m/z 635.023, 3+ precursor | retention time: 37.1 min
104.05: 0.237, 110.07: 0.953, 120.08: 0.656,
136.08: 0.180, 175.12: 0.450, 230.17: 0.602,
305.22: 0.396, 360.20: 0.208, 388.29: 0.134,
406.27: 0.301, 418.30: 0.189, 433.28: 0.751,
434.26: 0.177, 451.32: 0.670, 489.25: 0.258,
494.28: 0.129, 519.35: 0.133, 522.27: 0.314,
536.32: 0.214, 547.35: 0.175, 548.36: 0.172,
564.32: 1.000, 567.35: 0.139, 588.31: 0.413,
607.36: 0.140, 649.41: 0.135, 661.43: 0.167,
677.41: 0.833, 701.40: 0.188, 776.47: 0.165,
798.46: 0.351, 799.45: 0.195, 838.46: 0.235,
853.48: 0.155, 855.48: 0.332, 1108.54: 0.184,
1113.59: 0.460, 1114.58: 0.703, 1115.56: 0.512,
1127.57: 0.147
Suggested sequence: [TMTpro]-QMLVSGQGPLVENAR [0.99]
Modified residues: a TMTpro tag on the N-terminus
Formula: C75[13C]7H140N22[15N]2O25S
Backbone bonds with an ion: 11 of 14
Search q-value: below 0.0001
Organism: Mus musculus
Stretches of unproven order: S5-Q7, N13-A14
Peak annotations: 175.12: y1, 360.20: y3, 489.25: y4, 588.31: y5, 701.40: y6, 798.46: y7, 855.48: y8, 1127.57: y11, 433.28: b1, 564.32: b2, 677.41: b3, 776.47: b4, 838.46: y8-NH3, 536.32: a2, 649.41: a3, 104.05: imm M, 305.22: intact tag

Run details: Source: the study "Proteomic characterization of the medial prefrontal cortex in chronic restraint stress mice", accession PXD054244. organism=Mus musculus. The digestion used trypsin. The instrument in this experiment was Orbitrap Fusion Lumos.